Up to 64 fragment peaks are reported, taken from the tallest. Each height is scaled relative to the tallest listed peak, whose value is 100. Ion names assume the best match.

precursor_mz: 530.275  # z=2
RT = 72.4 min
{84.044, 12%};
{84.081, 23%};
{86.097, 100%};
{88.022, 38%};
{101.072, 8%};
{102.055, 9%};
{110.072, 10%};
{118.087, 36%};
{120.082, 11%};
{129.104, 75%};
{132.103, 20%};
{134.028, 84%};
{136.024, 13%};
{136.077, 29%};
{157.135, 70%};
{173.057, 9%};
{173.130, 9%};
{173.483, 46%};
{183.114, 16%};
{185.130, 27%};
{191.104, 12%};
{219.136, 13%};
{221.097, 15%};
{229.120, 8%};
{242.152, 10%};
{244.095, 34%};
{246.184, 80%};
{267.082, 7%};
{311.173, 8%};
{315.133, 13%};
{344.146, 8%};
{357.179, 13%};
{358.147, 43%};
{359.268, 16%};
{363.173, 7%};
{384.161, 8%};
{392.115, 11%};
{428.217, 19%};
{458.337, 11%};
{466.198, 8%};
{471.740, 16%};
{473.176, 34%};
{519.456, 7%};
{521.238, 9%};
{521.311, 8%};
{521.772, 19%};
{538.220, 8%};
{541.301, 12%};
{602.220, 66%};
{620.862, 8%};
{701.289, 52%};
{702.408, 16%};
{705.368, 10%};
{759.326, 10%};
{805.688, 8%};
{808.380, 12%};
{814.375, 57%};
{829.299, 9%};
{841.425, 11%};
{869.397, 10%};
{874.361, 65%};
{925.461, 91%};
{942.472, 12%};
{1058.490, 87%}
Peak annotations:
mz,ion
118.09,y1 +V
246.18,y2 +K
359.27,y3 +I
458.34,y4 +V
702.41,y6 +DE
358.15,b3 +[-17.0265]-QVM[+15.9949]
473.18,b4 +D
602.22,b5 +E
701.29,b6 +V
814.38,b7 +I
942.47,b8 +K
471.74,b8++
538.22,b5-CH4SO
84.04,a1
183.11,a2
344.15,internal-DEV
392.12,internal-M[+15.9949]DE
84.08,Imm-K-NH3
86.10,Imm-L/I
101.07,Imm-Q
102.06,Imm-E
Interpretation: [-17.0265]-QVM[+15.9949]DEVIKV, 0.99
Modified residues: cyclisation to pyroglutamate on the N-terminus and oxidation on M3; Formula: C46H78N10O16S; Calculated mass: 1058.5318 Da; Explained intensity: 39%; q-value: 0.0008; Protein: Mitochondrial calcium uniporter regulator 1 (MCUR1, Q96AQ8); Position in protein: 259-267; Taxon: Homo sapiens; Neutral mass: 1058.535 Da

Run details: Source organism: Homo sapiens. Conditions of this sample: run type: fraction series; strain: SK-N-MC expressing HLA-A*02:01; material: cells; health: Ewing sarcoma; treatment: untreated; extract: HLA class I peptides (bb7.2 immunoprecipitation); fraction: 1. Peptides analyzed as is, no protease digest. Analysis was carried out on Orbitrap Fusion.